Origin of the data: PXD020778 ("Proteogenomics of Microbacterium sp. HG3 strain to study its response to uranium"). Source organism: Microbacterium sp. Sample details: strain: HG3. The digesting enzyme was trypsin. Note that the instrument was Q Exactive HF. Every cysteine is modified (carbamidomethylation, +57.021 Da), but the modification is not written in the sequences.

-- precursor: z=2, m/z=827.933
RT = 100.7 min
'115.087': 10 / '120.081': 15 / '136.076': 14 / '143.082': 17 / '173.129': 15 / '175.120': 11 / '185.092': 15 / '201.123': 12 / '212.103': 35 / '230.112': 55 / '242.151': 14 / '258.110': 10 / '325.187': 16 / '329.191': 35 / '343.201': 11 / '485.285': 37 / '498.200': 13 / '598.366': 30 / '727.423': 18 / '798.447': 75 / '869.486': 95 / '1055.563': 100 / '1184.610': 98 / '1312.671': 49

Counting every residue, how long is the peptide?
Number of residues: 16.

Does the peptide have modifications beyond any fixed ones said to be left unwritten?
No.

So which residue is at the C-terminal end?
R (arginine).

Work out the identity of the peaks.
175.120 y(1) +R
329.191 y(3) +GP
485.285 y(5) +GV
598.366 y(6) +L
727.423 y(7) +E
798.447 y(8) +A
869.486 y(9) +A
1055.563 y(10) +W
1184.610 y(11) +E
1312.671 y(12) +Q
143.082 b(2) +AA
230.112 b(3) +S
343.201 b(4) +L
212.103 b(3)-H2O
325.187 b(4)-H2O
115.087 a(2)
173.129 internal SL-CO
201.123 internal SL
242.151 internal LQ
258.110 internal QE

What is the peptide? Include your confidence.
AASLQEWAAELGVGPR
Chance of being right: 0.99
Alternatives: none

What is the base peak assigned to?
The peak at m/z 1055.563 comes from y(10), that is, the last 10 residues (WAAELGVGPR), charge 1+.

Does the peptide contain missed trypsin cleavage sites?
None present.

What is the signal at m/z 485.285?
It is y(5) at m/z 485.285: the last 5 residues (GVGPR), charge 1+.